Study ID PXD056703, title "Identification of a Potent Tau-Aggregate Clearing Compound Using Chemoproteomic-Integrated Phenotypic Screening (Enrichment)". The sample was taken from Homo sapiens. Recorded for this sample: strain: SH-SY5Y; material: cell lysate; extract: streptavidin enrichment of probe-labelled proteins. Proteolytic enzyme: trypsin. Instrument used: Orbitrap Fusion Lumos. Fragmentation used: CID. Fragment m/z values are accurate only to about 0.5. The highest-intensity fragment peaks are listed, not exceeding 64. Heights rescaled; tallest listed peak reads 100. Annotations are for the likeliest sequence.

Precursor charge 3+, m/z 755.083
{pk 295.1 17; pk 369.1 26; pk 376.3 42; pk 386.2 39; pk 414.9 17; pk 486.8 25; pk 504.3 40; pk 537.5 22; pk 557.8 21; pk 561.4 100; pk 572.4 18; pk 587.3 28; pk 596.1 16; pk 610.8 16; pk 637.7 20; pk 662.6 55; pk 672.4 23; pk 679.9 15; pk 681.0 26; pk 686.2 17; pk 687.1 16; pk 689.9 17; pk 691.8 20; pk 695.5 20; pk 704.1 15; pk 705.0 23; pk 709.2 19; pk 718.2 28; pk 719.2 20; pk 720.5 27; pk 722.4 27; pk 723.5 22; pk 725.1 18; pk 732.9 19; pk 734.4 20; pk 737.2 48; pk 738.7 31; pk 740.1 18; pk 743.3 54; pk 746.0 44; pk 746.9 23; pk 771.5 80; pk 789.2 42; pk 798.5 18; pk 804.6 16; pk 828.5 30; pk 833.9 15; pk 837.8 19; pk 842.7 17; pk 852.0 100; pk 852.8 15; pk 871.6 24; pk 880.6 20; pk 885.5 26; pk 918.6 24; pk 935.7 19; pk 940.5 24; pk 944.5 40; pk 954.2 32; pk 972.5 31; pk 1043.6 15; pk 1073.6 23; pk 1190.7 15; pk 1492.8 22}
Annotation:
  561.4 y3+
  852.0 b14++
  771.5 y5+
  376.3 y1+
  944.5 b16++
  504.3 y2+
  386.2 y5++
  954.2 y14++
  972.5 y8+
  828.5 y6+
  718.2 b11++
  681.0 b10-H2O++
  885.5 y7+
  486.8 y8++
  871.6 b15-H2O++
  918.6 y13++
  1073.6 y9+
  537.5 y9++
  1492.8 b12+
  880.6 b15++
  935.7 b16-H2O++
  740.1 y12++
  689.9 b10++
  414.9 y6++
  596.1 b8++
  610.8 y10++
  1043.6 b7+
  1190.7 b8+
First choice: LNEAK[+229.1629]EEFTSGGPLGQK[+229.1629]
Assignment confidence: very high, 99%
Alternatives: none close
Elemental formula: C94[13C]8H165N23[15N]2O32 | Share of listed intensity explained: 51% | Bonds covered: 12 of 16 | Protein: Platelet-activating factor acetylhydrolase IB subunit beta (PAFAH1B1, P43034) | Location: 72-88 | Order not fixed by the main ion series: L1-E3, P13-L14